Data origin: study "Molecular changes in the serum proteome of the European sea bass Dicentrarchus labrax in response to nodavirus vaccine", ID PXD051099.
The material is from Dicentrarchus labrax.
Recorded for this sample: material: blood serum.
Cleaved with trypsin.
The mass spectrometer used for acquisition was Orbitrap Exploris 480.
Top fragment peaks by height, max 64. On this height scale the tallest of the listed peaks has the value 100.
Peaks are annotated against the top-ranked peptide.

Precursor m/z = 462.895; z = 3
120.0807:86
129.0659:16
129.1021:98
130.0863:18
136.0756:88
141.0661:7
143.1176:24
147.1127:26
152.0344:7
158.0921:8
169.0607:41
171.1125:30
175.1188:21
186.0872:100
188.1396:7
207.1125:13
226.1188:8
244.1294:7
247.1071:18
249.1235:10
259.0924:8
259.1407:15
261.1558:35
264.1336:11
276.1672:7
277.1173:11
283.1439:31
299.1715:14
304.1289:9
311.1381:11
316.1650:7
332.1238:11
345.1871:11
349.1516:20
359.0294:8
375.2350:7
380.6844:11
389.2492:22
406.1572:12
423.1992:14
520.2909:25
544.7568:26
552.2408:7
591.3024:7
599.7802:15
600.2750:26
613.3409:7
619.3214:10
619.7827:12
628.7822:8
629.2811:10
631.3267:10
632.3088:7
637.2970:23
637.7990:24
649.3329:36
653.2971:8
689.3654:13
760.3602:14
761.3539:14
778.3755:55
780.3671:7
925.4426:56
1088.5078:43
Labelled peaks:
imm F	120.0807
y1-H2O	129.1021
y1-NH3	130.0863
imm Y	136.0756
a2	143.1176
y1	147.1127
int(GQ-CO)	158.0921
b2	171.1125
int(GQ)	186.0872
y2-NH3	244.1294
int(FE-CO)	249.1235
int(EE)	259.0924
y2	261.1558
int(FE)	277.1173
int(YF-CO)	283.1439
b3	299.1715
int(YF)	311.1381
y5-H2O++	316.1650
int(GQY)	349.1516
y6-H2O++	380.6844
y3	389.2492
int(FEE)	406.1572
y4	520.2909
y8++	544.7568
y9-H2O++	599.7802
y9-NH3++	600.2750
y10-NH3++	628.7822
y10-NH3++ isotope	629.2811
y5-H2O	631.3267
y5-NH3	632.3088
y10++	637.2970
y10++ isotope	637.7990
y5	649.3329
y6-H2O	760.3602
y6-NH3	761.3539
y6	778.3755
y7	925.4426
y8	1088.5078
Sequences that fit:
1. LGQYFEEMKNK - 99%
Modifications: none; Monoisotopic mass: 1385.6649 Da; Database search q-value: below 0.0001; Measured neutral mass: 1385.663 Da; Residues the ladder does not order: none